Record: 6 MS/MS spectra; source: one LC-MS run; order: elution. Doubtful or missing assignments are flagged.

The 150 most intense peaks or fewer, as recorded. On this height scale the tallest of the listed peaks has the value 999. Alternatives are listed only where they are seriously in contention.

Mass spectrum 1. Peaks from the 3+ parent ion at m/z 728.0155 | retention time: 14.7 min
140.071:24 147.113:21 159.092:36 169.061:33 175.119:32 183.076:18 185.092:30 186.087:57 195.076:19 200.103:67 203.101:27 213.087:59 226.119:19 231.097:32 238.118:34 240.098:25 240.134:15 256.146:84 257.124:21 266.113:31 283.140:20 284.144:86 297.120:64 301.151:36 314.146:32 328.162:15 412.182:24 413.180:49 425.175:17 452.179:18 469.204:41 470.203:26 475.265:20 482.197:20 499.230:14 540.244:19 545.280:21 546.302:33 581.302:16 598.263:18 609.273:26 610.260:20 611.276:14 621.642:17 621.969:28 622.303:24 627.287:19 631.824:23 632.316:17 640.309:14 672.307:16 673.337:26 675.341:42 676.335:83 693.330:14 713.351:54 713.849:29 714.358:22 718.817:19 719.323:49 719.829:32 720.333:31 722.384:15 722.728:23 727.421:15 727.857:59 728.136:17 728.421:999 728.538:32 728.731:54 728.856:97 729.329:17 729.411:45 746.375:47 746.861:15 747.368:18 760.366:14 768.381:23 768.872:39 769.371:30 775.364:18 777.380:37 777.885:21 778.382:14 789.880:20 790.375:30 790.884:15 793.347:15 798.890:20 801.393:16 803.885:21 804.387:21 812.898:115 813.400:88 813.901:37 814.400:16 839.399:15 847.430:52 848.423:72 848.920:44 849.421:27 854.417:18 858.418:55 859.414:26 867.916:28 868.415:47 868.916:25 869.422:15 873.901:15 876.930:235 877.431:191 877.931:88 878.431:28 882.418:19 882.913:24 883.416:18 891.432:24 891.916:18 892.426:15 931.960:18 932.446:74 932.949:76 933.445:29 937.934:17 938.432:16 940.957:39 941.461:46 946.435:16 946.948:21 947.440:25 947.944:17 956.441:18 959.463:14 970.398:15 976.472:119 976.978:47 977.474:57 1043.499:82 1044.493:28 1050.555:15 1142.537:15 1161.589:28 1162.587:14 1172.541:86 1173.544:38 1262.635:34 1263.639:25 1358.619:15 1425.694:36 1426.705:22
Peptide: ETAQGAAQYTK[Carbamidomethyl]ETAEAGRDK
Confidence: likely
Assigned peaks:
y16^2	876.93
y16^2 iso1	877.43
y9	976.47
y14^2	812.90
y14^2 iso1	813.40
y16^2 iso2	877.93
y17-NH3^2 iso1	932.95
y17-NH3^2	932.45
y15^2	848.42
internal AQ	200.10
b2-H2O	213.09
internal QG	186.09
y9 iso1	977.47
y12^2	713.35
y8	847.43
y16-NH3^2	868.42
y7	746.38
y17^2 iso1	941.46
y15^2 iso1	848.92
y6	675.34
b5-H2O	469.20
y17^2	940.96
y13-NH3^2	768.87
y13^2	777.38
y14^2 iso2	813.90
y12	1425.69
internal TAQ	301.15
y11	1262.64
y5	546.30
b2	231.10
y13-NH3^2 iso1	769.37
y17-NH3^2 iso2	933.45
y12^2 iso1	713.85
y16^2 iso3	878.43
y16-H2O^2	867.92
y10	1161.59
a2	203.10
y15^2 iso2	849.42
b5-H2O iso1	470.20
y16-NH3^2 iso1	868.92
y11 iso1	1263.64
b4-H2O	412.18
b17^2	882.91
y13-H2O^2	768.38
y11^2	631.82
y12 iso1	1426.71
y14-H2O^2 iso1	804.39
y13^2 iso1	777.89
internal AQG	257.12
y14-H2O^2	803.89
y1	147.11
y4	475.27
internal TAQ-H2O	283.14
b6-H2O	540.24
y17-H2O^2	931.96
b17^2 iso1	883.42
y10^2	581.30
y14^2 iso3	814.40
y15-H2O^2	839.40
internal AQGA	328.16
b17-H2O^2	873.90
y16-NH3^2 iso2	869.42
y10 iso1	1162.59
y13^2 iso2	778.38
b7-H2O	611.28

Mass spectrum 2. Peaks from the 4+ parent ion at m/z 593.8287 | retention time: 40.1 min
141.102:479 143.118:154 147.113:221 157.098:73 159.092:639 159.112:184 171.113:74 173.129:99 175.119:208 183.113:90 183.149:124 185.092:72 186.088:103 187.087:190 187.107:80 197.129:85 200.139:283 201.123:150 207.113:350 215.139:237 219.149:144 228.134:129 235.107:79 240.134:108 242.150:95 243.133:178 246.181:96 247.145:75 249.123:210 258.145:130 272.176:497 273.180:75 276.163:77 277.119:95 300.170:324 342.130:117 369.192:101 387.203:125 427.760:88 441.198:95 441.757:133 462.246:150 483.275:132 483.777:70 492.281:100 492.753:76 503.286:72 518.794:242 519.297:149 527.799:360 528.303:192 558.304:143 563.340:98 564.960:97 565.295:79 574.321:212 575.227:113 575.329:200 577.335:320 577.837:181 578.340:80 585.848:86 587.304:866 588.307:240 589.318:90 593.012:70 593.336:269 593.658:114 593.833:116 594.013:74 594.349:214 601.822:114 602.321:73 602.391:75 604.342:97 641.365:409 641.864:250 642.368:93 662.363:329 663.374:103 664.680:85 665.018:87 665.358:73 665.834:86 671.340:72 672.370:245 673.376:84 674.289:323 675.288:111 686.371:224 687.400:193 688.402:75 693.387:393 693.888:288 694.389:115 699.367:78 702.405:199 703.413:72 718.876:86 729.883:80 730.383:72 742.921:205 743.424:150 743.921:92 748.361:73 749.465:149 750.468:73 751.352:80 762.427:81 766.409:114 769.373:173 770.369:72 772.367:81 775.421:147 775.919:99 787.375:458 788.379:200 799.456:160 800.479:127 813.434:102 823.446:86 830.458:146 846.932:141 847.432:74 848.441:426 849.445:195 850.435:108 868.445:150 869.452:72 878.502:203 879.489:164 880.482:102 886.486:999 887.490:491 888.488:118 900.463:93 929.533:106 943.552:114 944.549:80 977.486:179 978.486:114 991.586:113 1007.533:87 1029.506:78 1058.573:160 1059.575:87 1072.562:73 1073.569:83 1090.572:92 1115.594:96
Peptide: RAHAVHPITAVQIEWSLWTR selected as M+1
Confidence: confident
Assigned peaks:
W immonium	159.09
y6	848.44
b12^2	641.37
b10^2	527.80
y5	662.36
b11^2	577.34
b12^2 iso1	641.86
b6	672.37
b10-H2O^2	518.79
y1	175.12
y6 iso1	849.45
b10^2 iso1	528.30
b11^2 iso1	577.84
y7	977.49
y3	462.25
b10-H2O^2 iso1	519.30
y4-NH3	558.30
b8^2	441.76
b9-H2O^2	483.28
internal WSL	387.20
y7 iso1	978.49
internal WSL-H2O	369.19
b9^2	492.28
b12^2 iso2	642.37
y8	1090.57
parent-NH3^4	589.32
b6 iso1	673.38
b14^2	762.43
b11^2 iso2	578.34
b9-H2O^2 iso1	483.78

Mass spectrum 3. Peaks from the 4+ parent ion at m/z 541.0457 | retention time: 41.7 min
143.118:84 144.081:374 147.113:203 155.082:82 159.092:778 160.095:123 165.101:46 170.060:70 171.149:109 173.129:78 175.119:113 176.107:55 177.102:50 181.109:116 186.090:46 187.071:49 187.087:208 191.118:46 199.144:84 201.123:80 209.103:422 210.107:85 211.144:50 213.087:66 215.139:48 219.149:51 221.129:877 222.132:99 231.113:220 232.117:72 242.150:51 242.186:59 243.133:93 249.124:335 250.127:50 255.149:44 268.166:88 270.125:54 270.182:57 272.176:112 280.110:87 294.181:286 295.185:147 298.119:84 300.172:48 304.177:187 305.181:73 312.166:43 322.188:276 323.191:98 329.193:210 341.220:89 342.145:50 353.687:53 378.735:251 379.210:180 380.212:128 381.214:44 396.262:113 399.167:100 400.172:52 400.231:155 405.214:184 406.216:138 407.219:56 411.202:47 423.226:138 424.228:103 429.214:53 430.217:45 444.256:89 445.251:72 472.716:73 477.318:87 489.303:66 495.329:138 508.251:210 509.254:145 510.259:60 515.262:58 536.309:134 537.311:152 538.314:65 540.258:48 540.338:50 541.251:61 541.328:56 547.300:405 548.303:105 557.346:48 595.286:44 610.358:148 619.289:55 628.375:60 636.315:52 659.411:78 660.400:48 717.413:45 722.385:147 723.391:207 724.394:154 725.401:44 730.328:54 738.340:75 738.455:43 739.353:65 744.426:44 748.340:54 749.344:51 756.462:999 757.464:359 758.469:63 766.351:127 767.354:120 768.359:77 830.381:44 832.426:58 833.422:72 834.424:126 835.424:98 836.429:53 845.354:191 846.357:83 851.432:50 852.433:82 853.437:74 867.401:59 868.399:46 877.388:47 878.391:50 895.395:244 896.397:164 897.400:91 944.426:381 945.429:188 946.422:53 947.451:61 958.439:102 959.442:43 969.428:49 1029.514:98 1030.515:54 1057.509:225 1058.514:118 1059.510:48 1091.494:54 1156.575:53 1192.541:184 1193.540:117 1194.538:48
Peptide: TFVDC[Carbamidomethyl]LRDANIVPGIKVDK selected as M+1
Confidence: probable
Assigned peaks:
y7	756.46
a2	221.13
y7 iso1	757.46
b2	249.12
y7^2	378.74
b2-H2O	231.11
y1	147.11
b10	1192.54
internal PGIKVD	610.36
internal PGIKV	495.33
b10 iso1	1193.54
y3^2	181.11
internal PGIK	396.26
a2 iso1	222.13
internal PGI	268.17
y6	659.41
b2-H2O iso1	232.12
y4	489.30
y7 iso2	758.47
b2 iso1	250.13
b10 iso2	1194.54
y7-H2O	738.46

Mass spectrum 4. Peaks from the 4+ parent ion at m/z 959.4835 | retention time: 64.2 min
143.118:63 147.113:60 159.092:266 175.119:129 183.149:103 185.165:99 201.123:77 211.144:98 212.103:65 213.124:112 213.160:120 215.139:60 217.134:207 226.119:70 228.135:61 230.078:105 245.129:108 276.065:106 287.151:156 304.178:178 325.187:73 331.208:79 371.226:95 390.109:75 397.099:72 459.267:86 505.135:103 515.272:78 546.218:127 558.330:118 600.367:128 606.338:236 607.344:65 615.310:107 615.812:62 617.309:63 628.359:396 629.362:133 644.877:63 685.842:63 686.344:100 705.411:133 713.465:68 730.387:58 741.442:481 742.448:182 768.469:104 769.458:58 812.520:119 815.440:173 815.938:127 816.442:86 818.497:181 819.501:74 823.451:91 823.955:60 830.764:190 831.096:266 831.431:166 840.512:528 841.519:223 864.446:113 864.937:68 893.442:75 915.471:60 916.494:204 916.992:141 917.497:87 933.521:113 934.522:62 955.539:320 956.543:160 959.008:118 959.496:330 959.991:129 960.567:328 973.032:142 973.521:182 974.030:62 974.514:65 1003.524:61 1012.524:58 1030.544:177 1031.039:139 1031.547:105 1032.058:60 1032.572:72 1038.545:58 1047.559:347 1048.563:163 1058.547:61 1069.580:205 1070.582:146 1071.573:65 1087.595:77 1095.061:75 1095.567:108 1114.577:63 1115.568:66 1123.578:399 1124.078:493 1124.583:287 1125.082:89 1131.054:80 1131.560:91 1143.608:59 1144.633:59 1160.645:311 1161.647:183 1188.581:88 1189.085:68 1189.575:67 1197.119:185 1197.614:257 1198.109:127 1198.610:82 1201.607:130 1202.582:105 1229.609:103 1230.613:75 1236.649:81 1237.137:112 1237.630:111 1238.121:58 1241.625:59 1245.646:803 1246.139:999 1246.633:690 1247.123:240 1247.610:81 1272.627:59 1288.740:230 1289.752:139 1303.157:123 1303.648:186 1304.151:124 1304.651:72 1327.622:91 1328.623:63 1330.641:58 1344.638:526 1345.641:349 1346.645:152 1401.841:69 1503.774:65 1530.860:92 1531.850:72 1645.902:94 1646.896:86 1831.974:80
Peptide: FRPNILVDNC[Carbamidomethyl]DPFGEDLWDEIKINDLVFQGVR selected as M+1
Confidence: confident
Assigned peaks:
y21^2 iso1	1246.14
y21^2	1245.65
y21^2 iso2	1246.63
b7	840.51
b11	1344.64
y19^2 iso1	1124.08
b6	741.44
y19^2	1123.58
b5	628.36
b11 iso1	1345.64
y9	1047.56
b8	955.54
y10	1160.65
y19^2 iso2	1124.58
W immonium	159.09
y21^3 iso1	831.10
y20^2 iso1	1197.61
y5	606.34
y11	1288.74
b7 iso1	841.52
internal PF-CO	217.13
b9	1069.58
y15^2	916.49
y21^3	830.76
y22^2 iso1	1303.65
y20^2	1197.12
y10 iso1	1161.65
b6 iso1	742.45
y7	818.50
b2	304.18
y17^2	1030.54
y21^3 iso2	831.43
y9 iso1	1048.56
b8 iso1	956.54
b2-NH3	287.15
b11 iso2	1346.65
b9 iso1	1070.58
y16^2	973.03
y15^2 iso1	916.99
y11 iso1	1289.75
y17^2 iso1	1031.04
y6	705.41
b5 iso1	629.36
y1	175.12
a5	600.37
y20^2 iso2	1198.11
internal PFGED	546.22
y22^2 iso2	1304.15
y22^2	1303.16
internal LV	213.16
a7	812.52
y8	933.52
internal PF	245.13
y18^2 iso1	1095.57
b10^2	615.31
internal C[Carbamidomethyl]D	276.07
internal DN	230.08
y17^2 iso2	1031.55
b10	1229.61
internal DNC[Carbamidomethyl]D	505.14
internal LV-CO	185.17
b6^2	371.23
y14	1645.90
y13	1530.86
b11-NH3	1327.62
y14^2	823.45
y19^2 iso3	1125.08
y15^2 iso2	917.50
y14 iso1	1646.90
y4	459.27
y20^2 iso3	1198.61
y21-H2O^2	1236.65
y15	1831.97
y3	331.21
b4	515.27
y18^2	1095.06
b10 iso1	1230.61
internal DNC[Carbamidomethyl]	390.11
y7 iso1	819.50
internal PNI	325.19
y13 iso1	1531.85
y22^2 iso3	1304.65
y12	1401.84
internal PN	212.10
y5 iso1	607.34
b11-NH3 iso1	1328.62
y11^2	644.88
y19-H2O^2	1114.58
b10^2 iso1	615.81
y8 iso1	934.52
internal NI	228.14
y14^2 iso1	823.96
y10-NH3	1143.61
y18^3	730.39

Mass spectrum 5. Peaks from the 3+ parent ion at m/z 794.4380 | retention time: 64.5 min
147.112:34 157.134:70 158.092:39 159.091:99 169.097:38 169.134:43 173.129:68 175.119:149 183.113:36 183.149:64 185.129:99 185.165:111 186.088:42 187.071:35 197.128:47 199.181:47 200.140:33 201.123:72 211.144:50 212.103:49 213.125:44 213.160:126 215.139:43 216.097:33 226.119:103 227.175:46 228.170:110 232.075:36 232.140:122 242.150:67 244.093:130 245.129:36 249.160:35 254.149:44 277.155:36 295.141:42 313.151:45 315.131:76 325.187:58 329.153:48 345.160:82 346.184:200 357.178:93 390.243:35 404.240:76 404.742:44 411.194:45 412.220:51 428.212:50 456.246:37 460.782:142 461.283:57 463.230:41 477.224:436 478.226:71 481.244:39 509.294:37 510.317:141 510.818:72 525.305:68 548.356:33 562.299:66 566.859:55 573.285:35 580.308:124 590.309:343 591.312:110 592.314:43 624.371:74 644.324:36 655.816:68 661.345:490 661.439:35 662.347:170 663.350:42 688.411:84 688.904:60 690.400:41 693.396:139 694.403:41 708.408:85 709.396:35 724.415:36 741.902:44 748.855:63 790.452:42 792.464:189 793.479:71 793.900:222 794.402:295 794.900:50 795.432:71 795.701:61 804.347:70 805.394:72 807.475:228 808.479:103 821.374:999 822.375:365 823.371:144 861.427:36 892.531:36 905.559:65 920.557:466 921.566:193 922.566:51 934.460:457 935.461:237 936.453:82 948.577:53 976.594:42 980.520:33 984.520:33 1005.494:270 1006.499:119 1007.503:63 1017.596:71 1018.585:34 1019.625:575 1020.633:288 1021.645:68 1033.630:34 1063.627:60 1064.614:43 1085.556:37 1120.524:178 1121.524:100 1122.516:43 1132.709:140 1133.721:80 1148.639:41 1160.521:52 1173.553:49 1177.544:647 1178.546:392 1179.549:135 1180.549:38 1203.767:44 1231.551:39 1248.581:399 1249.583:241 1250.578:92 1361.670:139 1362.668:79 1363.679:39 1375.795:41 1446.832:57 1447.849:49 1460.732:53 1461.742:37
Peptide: VKPAPNTVIVIAGDALC[Carbamidomethyl]ALMNGR selected as M+1
Confidence: confident
Assigned peaks:
y7	821.37
y11	1177.54
b10	1019.63
y6	661.35
b9	920.56
y8	934.46
y4	477.22
y12	1248.58
y11 iso1	1178.55
y7 iso1	822.38
y5	590.31
b10 iso1	1020.63
y9	1005.49
y12 iso1	1249.58
y8 iso1	935.46
b8	807.48
y3	346.18
b9 iso1	921.57
y10	1120.52
y6 iso1	662.35
y1	175.12
y7 iso2	823.37
b9^2	460.78
b10^2	510.32
b11	1132.71
y13	1361.67
y11 iso2	1179.55
internal AGD	244.09
internal VI	213.16
internal PAPNTV	580.31
y2	232.14
y9 iso1	1006.50
internal VI-CO	185.17
y5 iso1	591.31
b2	228.17
b8 iso1	808.48
y10 iso1	1121.52
internal IA	185.13
internal IAGD	357.18
y12 iso2	1250.58
b7	708.41
internal ALC[Carbamidomethyl]	345.16
b11 iso1	1133.72
y13 iso1	1362.67
b8^2	404.24
internal AGDA	315.13
internal PNTVIV	624.37
b10^2 iso1	510.82
internal TV	201.12
y4 iso1	478.23
y7-NH3	804.35
internal IA-CO	157.13
internal PNTVI	525.31
b10 iso2	1021.65
internal TV-CO	173.13
internal IAG	242.15
y9 iso2	1007.50
b15	1446.83
b9^2 iso1	461.28
b11^2	566.86
y14	1460.73
y11-NH3	1160.52
internal PNTV	412.22
b9 iso2	922.57
b2-NH3	211.14
internal PN	212.10
y3-NH3	329.15
y7^2	411.19
internal PNT	313.15
b8^2 iso1	404.74
y5 iso2	592.31
internal PNT-H2O	295.14
b8-NH3	790.45
y6 iso2	663.35
b14	1375.80
b7-H2O	690.40
y1-NH3	158.09
y12-NH3	1231.55
internal PAPNT	481.24
y13 iso2	1363.68
y11 iso3	1180.55
internal PA	169.10
y14 iso1	1461.74
y6-NH3	644.32
internal TV-H2O	183.11
internal C[Carbamidomethyl]A	232.08
internal DA	187.07
y5-NH3	573.29
internal NT	216.10

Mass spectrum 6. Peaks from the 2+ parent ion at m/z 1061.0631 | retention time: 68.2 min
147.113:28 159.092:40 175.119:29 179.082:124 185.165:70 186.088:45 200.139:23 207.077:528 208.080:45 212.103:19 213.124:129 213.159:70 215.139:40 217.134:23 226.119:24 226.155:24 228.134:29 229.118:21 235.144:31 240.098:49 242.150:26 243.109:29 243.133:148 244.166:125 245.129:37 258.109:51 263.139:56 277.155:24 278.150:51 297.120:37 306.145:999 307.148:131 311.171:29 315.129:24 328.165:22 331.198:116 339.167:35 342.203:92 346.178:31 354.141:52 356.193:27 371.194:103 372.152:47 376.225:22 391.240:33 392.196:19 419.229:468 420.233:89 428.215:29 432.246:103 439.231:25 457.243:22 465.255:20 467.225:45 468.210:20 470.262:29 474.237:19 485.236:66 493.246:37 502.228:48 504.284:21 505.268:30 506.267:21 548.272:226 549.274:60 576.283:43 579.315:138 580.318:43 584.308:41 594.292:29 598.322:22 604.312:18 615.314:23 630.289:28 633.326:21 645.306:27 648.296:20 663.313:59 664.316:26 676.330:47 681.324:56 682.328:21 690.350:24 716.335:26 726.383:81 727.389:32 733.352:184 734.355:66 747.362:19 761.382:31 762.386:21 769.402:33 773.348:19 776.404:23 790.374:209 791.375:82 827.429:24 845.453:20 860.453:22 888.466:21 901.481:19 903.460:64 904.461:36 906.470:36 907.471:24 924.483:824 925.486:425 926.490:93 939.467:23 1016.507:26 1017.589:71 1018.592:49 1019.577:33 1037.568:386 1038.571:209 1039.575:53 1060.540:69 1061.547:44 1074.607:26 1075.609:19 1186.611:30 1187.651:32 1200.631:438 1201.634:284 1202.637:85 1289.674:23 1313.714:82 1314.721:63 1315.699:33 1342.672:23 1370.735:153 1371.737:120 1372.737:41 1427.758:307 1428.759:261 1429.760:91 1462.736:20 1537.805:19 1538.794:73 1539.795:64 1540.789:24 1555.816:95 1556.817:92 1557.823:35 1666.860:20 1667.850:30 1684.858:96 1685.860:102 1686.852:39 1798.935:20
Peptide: unidentified

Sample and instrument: Derived from Arabidopsis thaliana. Experimental condition: strain: Columbia-0; material: germinating seeds; genotype: wild type; extract: total protein, chloroform/methanol precipitation, tryptic digest. The peptides result from digestion with trypsin. Peptides were fragmented with HCD and the spectra were recorded on Q Exactive HF.